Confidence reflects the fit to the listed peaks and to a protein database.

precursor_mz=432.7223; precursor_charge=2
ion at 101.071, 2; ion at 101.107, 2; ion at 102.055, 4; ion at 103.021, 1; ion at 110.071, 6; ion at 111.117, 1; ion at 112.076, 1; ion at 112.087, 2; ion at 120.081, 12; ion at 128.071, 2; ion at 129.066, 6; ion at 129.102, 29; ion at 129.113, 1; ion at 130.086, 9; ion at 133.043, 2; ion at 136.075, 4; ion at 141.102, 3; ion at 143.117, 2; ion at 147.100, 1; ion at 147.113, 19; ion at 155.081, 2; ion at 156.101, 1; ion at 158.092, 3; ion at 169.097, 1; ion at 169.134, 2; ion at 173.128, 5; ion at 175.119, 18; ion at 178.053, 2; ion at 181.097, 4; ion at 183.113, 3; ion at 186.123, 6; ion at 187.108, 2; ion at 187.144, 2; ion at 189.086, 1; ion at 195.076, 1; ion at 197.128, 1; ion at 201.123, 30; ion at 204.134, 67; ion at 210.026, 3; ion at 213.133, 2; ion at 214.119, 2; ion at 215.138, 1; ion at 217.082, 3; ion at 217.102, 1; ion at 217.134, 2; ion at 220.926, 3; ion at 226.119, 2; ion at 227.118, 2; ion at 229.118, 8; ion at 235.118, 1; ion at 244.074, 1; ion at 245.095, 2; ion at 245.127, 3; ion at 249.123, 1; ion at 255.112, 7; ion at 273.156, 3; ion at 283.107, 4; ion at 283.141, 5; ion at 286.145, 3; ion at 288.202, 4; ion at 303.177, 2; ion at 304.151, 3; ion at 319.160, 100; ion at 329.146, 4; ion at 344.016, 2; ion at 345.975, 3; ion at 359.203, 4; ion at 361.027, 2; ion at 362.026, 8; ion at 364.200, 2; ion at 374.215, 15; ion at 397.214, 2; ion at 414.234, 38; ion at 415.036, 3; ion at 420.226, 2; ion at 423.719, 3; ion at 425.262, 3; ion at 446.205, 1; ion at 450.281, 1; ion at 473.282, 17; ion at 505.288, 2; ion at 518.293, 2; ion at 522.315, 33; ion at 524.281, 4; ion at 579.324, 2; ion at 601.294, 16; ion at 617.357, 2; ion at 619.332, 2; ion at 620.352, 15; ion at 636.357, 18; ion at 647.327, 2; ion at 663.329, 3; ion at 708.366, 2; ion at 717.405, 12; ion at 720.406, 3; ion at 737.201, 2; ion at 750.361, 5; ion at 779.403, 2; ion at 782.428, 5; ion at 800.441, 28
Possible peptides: {"M(ox)PFVAQR": "90%"}
Modified residues: oxidation on M1
Elemental formula: C38H61N11O10S
Monoisotopic mass: 863.4324 Da
Precursor error: -2.7 ppm
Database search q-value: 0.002
Stretches of unproven order: none
Ion assignments: imm(Q) (101.071), imm(R-NH3) (112.087), imm(F) (120.081), imm(R) (129.113), y1-NH3 (158.092), y1 (175.119), b2-CH4SO (181.097), a2 (217.102), b2 (245.095), y2 (303.177), y6++ (359.203), y3 (374.215), p-H2O++ (423.719), y4 (473.282), y5 (620.352), y6 (717.405)

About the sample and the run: Proteolysis was carried out with trypsin. These are deconvoluted peaks, so an ion of higher charge, the precursor included, can appear at its 1+ m/z.